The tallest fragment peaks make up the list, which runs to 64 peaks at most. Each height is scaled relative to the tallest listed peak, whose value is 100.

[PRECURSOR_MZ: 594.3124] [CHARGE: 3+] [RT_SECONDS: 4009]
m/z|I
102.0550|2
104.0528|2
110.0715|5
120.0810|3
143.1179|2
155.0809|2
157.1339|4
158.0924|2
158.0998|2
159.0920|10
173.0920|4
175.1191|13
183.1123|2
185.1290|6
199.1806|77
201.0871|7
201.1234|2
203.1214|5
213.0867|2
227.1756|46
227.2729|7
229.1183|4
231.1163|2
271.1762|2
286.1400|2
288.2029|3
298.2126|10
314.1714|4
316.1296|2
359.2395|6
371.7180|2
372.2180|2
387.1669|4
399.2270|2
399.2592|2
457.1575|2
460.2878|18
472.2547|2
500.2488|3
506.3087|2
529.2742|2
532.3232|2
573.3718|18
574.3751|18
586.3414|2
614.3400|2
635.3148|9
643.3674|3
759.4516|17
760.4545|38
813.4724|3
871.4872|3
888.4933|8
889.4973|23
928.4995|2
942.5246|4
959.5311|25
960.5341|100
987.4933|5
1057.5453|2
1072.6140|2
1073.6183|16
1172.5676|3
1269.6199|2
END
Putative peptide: LDLGLPDEDGLHFLAR - probable
Modifications: none
Elemental formula: C80H125N21O25
Monoisotopic mass: 1779.9155 Da
Precursor mass error: -0.1 ppm
Precursor neutral mass: 1779.915 Da
Cleavage: one end was not made by the enzyme
Stretches of unproven order: L1-D2, L3-G4, G10-L11, L14-A15
Identified fragments:
175.12 → y1
359.24 → y3
506.31 → y4
643.37 → y5
813.47 → y7
928.50 → y8
1057.55 → y9
529.27 → y9++
1172.57 → y10
1269.62 → y11
635.31 → y11++
229.12 → b2
399.23 → b4
158.09 → y1-NH3
201.12 → a2
102.06 → imm(E)
110.07 → imm(H)
120.08 → imm(F)

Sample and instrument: Digested with trypsin. Frag. method: HCD.